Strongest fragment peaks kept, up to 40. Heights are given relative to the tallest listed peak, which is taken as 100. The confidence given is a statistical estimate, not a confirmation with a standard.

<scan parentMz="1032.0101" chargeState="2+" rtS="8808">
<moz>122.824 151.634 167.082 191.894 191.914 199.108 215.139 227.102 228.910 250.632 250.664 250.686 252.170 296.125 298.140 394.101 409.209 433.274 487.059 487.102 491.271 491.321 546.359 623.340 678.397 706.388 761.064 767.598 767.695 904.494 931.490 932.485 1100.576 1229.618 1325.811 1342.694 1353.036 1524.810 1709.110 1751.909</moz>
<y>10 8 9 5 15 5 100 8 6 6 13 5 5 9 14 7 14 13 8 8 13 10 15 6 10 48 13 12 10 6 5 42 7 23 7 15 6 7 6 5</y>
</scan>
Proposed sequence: [+304.2071]-QLC[+57.0215]PEPAEILS[+79.9663]PEPV, high
Modified residues: a TMTpro tag on the N-terminus, carbamidomethylation on C3 and phosphorylation on S11
Formula: C82[13C]7H145N18[15N]2O31PS
Calculated monoisotopic mass: 2062.0019 Da
Mass error: +1.8 ppm
Intensity explained: 61%
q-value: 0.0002
Protein: Guanine nucleotide exchange factor DBS (Mcf2l, Q64096)
Taxon: Mus musculus
Measured neutral mass: 2062.006 Da
Order not fixed by the main ion series: P4-E5, P6-A7, L10-E13, P14-V15
What each peak is: {"215.139": "y2", "706.388": "b3", "932.485": "b5", "1229.618": "b8", "546.359": "b2", "1342.694": "b9", "298.140": "int. EPA", "433.274": "b1", "678.397": "a3", "227.102": "int. PE", "1100.576": "b7", "394.101": "int. S[+79.9663]PE", "1524.810": "b11-H3PO4", "623.340": "y6-H3PO4", "904.494": "a5", "199.108": "int. PE-CO"}

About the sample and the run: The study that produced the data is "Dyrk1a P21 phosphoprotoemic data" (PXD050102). Material from Mus musculus was analysed. The sample: material: whole brain; time: postnatal day 21; extract: phosphopeptide immunoaffinity enrichment. The protein sample was treated with trypsin for digestion. Acquisition: HCD on Orbitrap Fusion.